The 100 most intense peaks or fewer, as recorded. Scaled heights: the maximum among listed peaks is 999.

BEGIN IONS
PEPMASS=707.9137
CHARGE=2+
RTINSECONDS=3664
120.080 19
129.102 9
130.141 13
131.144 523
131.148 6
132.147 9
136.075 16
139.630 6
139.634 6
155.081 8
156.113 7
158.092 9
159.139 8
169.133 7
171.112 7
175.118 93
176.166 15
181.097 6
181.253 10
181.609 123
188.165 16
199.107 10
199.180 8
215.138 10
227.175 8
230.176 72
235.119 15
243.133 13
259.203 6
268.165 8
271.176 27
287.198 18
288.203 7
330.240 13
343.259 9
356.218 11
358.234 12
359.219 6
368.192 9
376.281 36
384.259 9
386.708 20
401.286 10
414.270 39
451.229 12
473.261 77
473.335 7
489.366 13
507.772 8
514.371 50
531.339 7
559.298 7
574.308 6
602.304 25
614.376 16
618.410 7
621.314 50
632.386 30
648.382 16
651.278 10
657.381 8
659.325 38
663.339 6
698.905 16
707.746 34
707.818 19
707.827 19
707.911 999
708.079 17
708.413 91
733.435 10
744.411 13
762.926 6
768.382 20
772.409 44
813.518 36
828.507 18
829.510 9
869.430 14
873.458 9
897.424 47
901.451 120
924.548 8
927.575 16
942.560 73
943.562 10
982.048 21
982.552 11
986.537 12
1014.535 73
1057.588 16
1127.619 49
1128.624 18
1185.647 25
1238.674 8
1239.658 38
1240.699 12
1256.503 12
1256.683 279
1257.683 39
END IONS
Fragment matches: 175.118 y1 +R | 401.286 y3 +LI | 514.371 y4 +L | 813.518 y7 +GIE | 942.560 y8 +E | 1057.588 y9 +D | 287.198 b1 +[TMT6plex]-G | 358.234 b2 +A | 473.261 b3 +D | 602.304 b4 +E | 659.325 b5 +G | 772.409 b6 +I | 901.451 b7 +E | 1014.535 b8 +L | 1127.619 b9 +L | 1240.699 b10 +I | 158.092 y1-NH3 | 271.176 y2-NH3 | 384.259 y3-NH3 | 924.548 y8-H2O | 330.240 a2 | 574.308 a4 | 744.411 a6 | 873.458 a7 | 986.537 a8 | 698.905 prec-H2O(2+) | 707.911 prec(2+) | 356.218 int IEL | 130.141 reporter ion | 131.144 reporter ion | 131.148 reporter ion | 132.147 reporter ion isotope | 288.203 b1 isotope | 708.413 prec(2+) isotope | 943.562 y8 isotope | 1128.624 b9 isotope
Best hit: [TMT6plex]-GADEGIELLIR
Confidence in the match: very strong, 99%
Competing matches: none found
Modifications: a TMT 6/10/11-plex tag on the N-terminus
Formula: C59[13C]4H108N15[15N]O20
Theoretical neutral mass: 1413.8030 Da
Error: +6.9 ppm
Bonds covered: 10 of 10
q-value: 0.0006
Precursor neutral mass: 1413.813 Da

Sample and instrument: Organism: Escherichia coli. The study tests how a high-abundance recombinant protein (BSA) interferes with quantification of E. coli host cell proteins in TMT-multiplexed carrier-proteome experiments. It compares MS2 and MS3 (SPS with real-time search) acquisition methods and introduces an interference detection channel to flag co-isolation and co-fragmentation. The sample: strain: DH5-alpha; material: cell lysate digest; medium: LB broth. The digestion used trypsin. Instrument: Orbitrap Fusion (fragmentation by HCD).